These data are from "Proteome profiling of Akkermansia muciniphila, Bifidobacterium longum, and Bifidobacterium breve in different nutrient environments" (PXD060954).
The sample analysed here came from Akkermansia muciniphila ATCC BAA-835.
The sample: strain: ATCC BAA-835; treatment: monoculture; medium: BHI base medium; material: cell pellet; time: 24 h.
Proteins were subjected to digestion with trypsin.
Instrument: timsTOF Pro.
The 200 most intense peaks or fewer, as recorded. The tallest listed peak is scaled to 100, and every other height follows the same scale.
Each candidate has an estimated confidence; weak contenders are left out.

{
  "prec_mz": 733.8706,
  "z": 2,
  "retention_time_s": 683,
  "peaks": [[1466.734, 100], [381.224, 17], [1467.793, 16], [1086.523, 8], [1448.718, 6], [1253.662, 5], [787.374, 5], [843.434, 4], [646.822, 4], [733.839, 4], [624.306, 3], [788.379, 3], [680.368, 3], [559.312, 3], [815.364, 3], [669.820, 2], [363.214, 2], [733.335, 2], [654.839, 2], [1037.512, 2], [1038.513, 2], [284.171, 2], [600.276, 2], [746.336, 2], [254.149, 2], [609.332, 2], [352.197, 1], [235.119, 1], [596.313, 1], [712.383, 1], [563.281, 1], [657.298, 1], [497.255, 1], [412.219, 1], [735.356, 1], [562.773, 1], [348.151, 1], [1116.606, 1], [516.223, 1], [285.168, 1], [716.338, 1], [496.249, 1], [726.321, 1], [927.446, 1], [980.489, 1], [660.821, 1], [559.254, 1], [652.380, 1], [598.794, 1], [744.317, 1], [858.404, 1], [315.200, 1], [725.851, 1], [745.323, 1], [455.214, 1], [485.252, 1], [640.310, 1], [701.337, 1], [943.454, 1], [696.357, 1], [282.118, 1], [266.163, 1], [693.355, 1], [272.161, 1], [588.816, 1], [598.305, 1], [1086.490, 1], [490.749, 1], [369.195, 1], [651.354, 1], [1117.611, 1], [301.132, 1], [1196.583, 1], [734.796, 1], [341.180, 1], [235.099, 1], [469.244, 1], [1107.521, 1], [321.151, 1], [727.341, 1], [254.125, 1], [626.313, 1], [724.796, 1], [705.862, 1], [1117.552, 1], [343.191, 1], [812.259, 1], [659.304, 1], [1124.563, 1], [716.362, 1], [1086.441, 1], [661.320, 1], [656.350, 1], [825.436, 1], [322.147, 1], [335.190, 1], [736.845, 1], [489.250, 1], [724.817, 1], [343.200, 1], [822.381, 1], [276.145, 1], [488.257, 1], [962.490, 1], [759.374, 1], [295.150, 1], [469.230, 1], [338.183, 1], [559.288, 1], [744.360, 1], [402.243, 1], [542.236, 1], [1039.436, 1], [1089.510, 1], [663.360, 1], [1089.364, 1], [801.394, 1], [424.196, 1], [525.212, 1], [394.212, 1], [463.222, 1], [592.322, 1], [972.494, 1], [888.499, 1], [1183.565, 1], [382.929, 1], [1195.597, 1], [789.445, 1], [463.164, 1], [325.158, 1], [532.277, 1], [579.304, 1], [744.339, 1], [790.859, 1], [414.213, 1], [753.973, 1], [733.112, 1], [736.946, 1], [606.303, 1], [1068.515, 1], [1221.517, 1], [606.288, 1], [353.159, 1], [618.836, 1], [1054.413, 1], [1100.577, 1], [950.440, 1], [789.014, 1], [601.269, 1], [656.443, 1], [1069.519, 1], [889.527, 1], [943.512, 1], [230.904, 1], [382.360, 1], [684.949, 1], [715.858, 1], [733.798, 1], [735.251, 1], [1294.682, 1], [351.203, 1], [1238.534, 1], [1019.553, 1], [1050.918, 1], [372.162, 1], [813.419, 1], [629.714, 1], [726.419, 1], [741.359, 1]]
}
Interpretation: GTIASGHYAIDPHK (confident, 99%)
Modifications: none | Formula: C65H99N19O20 | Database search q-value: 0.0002 | Organism: Akkermansia muciniphila
Fragment matches:
1466.734	p
381.224	y3
1086.523	b11
787.374	b8
843.434	y7
624.306	b7
788.379	b8 isotope
680.368	y6
363.214	y3-H2O
654.839	y12++
1037.512	y9
1038.513	y9 isotope
284.171	y2
254.149	b3-H2O
609.332	y5
596.313	a7
412.219	b5-H2O
562.773	y10++
496.249	y4
980.489	y8
660.821	b13++
858.404	b9
315.200	a4
485.252	internal HYAI
696.357	y13-H2O++
282.118	internal SGH
266.163	y2-H2O
272.161	b3
598.305	y11++
490.749	y8++
469.244	b6-H2O
1107.521	y10-NH3
1124.563	y10
661.320	b13++ isotope
825.436	y7-H2O
343.200	b4
962.490	y8-H2O
759.374	a8
1183.565	b12
1195.597	y11
606.303	b7-H2O
1068.515	b11-H2O
1069.519	b11-H2O isotope